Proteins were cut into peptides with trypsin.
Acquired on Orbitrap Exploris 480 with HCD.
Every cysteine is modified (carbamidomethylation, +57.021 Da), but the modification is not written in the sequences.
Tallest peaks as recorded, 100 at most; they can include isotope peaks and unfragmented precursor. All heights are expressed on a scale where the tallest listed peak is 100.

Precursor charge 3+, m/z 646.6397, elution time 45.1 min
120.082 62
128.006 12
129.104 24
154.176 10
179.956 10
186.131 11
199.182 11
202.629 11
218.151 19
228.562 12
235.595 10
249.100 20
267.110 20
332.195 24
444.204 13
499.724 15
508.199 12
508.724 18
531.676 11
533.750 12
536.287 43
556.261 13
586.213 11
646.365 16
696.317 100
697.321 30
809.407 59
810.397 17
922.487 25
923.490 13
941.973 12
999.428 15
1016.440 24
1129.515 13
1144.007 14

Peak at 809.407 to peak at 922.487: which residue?
The spacing of 113.080 matches leucine or isoleucine (L/I), whose residue mass is 113.084.

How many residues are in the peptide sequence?
16 residues long.

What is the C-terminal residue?
Lysine, written K.

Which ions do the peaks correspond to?
218.15 [y2]; 332.20 [y3]; 536.29 [y5]; 696.32 [y6]; 809.41 [y7]; 922.49 [y8]; 267.11 [b2]; 444.20 [b7^2+]; 1016.44 [b8]; 508.72 [b8^2+]; 1129.52 [b9]; 129.10 [y1-H2O]; 249.10 [b2-H2O]; 556.26 [b9-H2O^2+]; 120.08 [immonium F]; 697.32 [y6 iso1]; 923.49 [y8 iso1]

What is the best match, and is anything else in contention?
EHSKEEFEILCGFNAK
Estimated confidence: very strong, 99%

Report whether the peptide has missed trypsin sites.
n = 1; after K4.